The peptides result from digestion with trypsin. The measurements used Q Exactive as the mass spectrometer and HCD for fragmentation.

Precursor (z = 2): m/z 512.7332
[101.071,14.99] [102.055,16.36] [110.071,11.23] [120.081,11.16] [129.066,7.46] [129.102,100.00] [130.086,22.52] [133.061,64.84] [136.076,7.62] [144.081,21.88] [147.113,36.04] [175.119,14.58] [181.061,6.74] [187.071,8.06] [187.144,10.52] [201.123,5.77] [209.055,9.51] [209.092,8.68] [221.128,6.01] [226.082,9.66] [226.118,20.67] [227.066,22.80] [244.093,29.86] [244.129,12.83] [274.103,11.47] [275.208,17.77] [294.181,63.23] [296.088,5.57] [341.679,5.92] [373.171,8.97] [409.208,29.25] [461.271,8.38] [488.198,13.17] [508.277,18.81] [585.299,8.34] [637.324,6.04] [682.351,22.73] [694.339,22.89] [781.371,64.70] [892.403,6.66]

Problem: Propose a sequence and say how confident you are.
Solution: DQSGEVDFK
Match confidence: almost certain

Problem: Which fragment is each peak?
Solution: 147.113 is y(1), 294.181 is y(2), 409.208 is y(3), 508.277 is y(4), 637.324 is y(5), 694.339 is y(6), 781.371 is y(7), 244.093 is b(2), 129.102 is y(1)-H2O, 130.086 is y(1)-NH3, 892.403 is y(8)-NH3, 226.082 is b(2)-H2O, 227.066 is b(2)-NH3, 187.071 is internal GE, 274.103 is internal SGE, 373.171 is internal SGEV, 101.071 is Imm-Q, 102.055 is Imm-E, 120.081 is Imm-F

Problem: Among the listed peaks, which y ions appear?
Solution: y1, y2, y3, y4, y5, y6 and y7.

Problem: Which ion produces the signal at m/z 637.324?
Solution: The peak at m/z 637.324 is the ion y(5), which here means the last 5 residues (EVDFK), charge 1+.